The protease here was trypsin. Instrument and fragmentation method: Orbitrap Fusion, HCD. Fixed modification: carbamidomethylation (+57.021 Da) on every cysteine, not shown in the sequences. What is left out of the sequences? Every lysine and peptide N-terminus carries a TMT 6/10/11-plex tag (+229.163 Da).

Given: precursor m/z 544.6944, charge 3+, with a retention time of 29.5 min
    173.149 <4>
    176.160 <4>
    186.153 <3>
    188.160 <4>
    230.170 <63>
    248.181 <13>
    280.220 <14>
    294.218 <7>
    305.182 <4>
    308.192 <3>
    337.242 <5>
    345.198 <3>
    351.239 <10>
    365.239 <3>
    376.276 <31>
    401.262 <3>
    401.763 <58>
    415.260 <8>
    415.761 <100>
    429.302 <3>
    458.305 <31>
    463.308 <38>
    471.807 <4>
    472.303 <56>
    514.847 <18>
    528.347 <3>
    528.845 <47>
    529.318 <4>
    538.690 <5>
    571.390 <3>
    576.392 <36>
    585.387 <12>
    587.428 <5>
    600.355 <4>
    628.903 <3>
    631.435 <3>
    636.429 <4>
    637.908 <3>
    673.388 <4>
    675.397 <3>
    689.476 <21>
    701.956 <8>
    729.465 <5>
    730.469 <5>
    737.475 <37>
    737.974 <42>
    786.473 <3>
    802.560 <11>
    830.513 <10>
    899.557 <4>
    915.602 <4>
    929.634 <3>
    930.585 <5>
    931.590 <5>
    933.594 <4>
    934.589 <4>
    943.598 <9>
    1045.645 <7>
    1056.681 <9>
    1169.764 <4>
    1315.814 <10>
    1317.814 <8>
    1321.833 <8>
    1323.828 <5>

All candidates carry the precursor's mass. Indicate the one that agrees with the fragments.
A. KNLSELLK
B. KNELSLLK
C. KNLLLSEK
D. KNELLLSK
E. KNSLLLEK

Option D, KNELLLSK. Count the b and y ions that match: 7 for A, 13 for B, 7 for C, 18 for D and 7 for E.

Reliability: firm, 99%
Peak identities:
m/z 230.170: intact tag
m/z 294.218: b1²⁺
m/z 351.239: b2²⁺
m/z 376.276: y1
m/z 415.761: b3²⁺
m/z 463.308: y2
m/z 472.303: b4²⁺
m/z 528.845: b5²⁺
m/z 538.690: precursor-H2O³⁺
m/z 576.392: y3
m/z 585.387: b6²⁺
m/z 587.428: b1
m/z 628.903: b7²⁺
m/z 689.476: y4
m/z 802.560: y5
m/z 830.513: b3
m/z 915.602: a4
m/z 943.598: b4
m/z 1045.645: y7
m/z 1056.681: b5
m/z 1169.764: b6